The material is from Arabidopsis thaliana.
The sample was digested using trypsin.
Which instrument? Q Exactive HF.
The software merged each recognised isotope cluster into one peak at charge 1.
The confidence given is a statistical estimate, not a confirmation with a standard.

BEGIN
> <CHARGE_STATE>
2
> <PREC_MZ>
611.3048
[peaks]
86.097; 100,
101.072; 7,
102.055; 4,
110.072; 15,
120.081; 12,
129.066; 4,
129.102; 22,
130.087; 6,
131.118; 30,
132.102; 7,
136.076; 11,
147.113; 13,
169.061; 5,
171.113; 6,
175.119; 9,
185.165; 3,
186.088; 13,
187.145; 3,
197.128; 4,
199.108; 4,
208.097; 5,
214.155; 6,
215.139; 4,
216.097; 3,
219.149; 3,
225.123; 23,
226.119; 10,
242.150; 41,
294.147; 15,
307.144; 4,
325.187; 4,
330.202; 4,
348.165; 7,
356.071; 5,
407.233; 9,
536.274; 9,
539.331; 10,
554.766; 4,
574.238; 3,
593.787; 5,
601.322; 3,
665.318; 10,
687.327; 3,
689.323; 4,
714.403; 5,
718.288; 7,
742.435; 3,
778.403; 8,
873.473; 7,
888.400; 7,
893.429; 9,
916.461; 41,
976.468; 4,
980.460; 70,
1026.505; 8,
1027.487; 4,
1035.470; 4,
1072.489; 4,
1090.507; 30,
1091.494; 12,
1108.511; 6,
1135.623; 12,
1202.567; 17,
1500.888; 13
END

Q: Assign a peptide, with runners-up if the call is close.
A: {"IQSDLEELM(+15.99)K": 0.99}

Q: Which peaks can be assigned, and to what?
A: 86.097 immonium L/I, 101.072 immonium Q, 102.055 immonium E, 129.102 y1-H2O, 130.087 y1-NH3, 147.113 y1, 214.155 a2, 216.097 QS internal, 225.123 b2-NH3, 242.150 b2, 294.147 y2, 407.233 y3, 536.274 y4, 554.766 y9++, 601.322 y5-CH4SO, 665.318 y5, 714.403 y6-CH4SO, 778.403 y6, 893.429 y7, 916.461 y8-CH4SO, 980.460 y8, 1090.507 y9-H2O, 1091.494 y9-NH3, 1108.511 y9

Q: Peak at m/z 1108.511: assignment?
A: The signal at m/z 1108.511 corresponds to y9, namely the last 9 residues (QSDLEELMK), charge 1+.

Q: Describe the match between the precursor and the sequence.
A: The calculated m/z equals 611.3052; accordingly, the error equals -0.7 ppm.

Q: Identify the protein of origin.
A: Calcium-binding EF hand family protein (ATEH1, Q9LM78), residues 652 to 661 (shared; other genes: 4).

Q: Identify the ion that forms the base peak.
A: m/z 86.097: immonium L/I, the immonium ion of leucine or isoleucine.